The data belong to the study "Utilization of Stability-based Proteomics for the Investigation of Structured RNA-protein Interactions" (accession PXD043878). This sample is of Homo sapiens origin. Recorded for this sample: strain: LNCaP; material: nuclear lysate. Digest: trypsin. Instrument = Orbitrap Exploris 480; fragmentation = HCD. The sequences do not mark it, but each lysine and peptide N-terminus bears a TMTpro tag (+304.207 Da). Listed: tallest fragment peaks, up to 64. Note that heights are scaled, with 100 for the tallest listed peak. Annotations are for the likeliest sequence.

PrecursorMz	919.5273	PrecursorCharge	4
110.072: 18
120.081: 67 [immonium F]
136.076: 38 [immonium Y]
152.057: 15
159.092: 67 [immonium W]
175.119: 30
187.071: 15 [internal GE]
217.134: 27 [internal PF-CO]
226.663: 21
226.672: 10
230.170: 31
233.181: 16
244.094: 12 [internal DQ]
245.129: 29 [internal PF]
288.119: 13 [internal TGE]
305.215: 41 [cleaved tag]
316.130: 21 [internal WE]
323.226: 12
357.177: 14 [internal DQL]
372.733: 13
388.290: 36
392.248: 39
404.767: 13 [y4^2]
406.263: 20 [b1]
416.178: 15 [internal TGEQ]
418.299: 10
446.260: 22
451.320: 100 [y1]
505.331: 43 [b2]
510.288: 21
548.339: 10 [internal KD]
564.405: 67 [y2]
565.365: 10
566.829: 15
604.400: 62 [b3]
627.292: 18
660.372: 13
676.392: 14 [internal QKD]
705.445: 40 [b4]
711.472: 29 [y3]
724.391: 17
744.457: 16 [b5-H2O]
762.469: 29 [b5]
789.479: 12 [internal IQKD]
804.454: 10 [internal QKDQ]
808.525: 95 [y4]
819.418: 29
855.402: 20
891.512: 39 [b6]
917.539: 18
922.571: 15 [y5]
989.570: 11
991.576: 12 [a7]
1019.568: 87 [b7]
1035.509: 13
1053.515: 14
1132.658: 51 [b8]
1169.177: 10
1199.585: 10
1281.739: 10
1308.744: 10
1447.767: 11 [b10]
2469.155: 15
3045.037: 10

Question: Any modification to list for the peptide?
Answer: Negative.

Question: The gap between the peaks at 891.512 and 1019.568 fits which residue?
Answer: The separation is 128.056, consistent with glutamine (Q) at residue mass 128.059.

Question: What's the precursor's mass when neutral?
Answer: 3674.080 Da, the result of (m/z minus 1.00728) times 4.

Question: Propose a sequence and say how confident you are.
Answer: TVVTGEQIWEIQKDQLLYNPFLK, 0.99